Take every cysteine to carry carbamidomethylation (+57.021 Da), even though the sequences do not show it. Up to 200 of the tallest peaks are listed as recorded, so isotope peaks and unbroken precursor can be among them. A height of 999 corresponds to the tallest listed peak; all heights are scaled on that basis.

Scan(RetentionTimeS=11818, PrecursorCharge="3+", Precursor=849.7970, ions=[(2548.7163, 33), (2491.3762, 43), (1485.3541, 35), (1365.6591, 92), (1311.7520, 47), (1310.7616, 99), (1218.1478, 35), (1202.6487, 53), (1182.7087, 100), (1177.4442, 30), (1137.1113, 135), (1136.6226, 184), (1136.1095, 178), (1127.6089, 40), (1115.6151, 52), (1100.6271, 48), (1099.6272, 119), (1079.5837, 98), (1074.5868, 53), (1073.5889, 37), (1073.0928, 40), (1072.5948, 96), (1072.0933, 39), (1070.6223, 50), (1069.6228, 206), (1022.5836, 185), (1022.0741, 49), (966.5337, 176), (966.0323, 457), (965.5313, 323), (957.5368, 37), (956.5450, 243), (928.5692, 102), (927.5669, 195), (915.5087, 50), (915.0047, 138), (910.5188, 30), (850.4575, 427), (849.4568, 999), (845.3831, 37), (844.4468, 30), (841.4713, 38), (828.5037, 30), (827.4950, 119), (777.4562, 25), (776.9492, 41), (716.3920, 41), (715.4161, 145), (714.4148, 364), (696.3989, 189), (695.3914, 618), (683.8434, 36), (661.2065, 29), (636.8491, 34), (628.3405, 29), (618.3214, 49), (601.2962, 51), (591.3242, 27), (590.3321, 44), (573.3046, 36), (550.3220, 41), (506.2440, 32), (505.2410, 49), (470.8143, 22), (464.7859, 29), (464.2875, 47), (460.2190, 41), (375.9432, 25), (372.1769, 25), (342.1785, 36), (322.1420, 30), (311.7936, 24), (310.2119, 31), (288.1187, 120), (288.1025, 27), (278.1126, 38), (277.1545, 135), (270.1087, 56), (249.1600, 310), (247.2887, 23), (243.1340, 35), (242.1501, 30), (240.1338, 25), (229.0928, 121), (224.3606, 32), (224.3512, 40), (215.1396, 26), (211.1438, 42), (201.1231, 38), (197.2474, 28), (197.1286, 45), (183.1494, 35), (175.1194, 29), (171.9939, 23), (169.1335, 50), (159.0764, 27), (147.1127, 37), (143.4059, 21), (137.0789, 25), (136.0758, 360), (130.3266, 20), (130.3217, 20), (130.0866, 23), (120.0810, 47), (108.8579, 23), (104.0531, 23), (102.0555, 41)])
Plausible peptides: {"LYNNITFEELGALLEIPAAKAEK": "secure, 99%"}
Mods: none
Chemical formula: C117H187N27O36
Calculated monoisotopic mass: 2546.3632 Da
Error: +2.3 ppm
Cleavages seen: 13 of 22
Protein match: COP9 signalosome complex subunit 4 (COPS4, Q9BT78)
Organism: Homo sapiens
Ions assigned: 966.0323 [y18^2+ isotope], 714.4148 [y7], 136.0758 [Y immonium], 965.5313 [y18^2+], 249.1600 [a2], 956.5450 [y9], 1069.6228 [y10], 1136.1095 [y21^2+], 966.5337 [y18^2+ 2nd isotope], 715.4161 [y7 isotope], 915.0047 [y17^2+], 277.1545 [b2], 229.0928 [internal NN], 827.4950 [y8], 1182.7087 [y11], 1310.7616 [y13], 1365.6591 [b12], 601.2962 [b5-NH3], 915.5087 [y17^2+ isotope], 1070.6223 [y10 isotope], 505.2410 [b4], 618.3214 [b5], 1022.0741 [y19^2+], 120.0810 [F immonium], 197.1286 [internal IT-H2O], 590.3321 [a5], 211.1438 [internal IP], 776.9492 [y15^2+], 102.0555 [E immonium], 1127.6089 [b21-H2O^2+], 278.1126 [internal YN], 841.4713 [y16^2+], 147.1127 [y1], 342.1785 [internal NNI], 243.1340 [internal EL], 183.1494 [internal IP-CO], 506.2440 [b4 isotope], 828.5037 [y8 isotope], 242.1501 [internal LGA], 215.1396 [internal IT], 137.0789 [Y immonium isotope], 240.1338 [internal PAA], 372.1769 [internal EEL], 777.4562 [y15^2+ isotope], 130.0866 [y1-NH3]

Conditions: Sample organism: Homo sapiens. Sample details: material: cells; strain: 143B.TK- and its rho0 derivative (mixed); method: SILAC labelling, Q Exactive; silac mix: rho0 cells versus parental 143B.TK- cells. The protease here was trypsin. Fragmentation was done with HCD.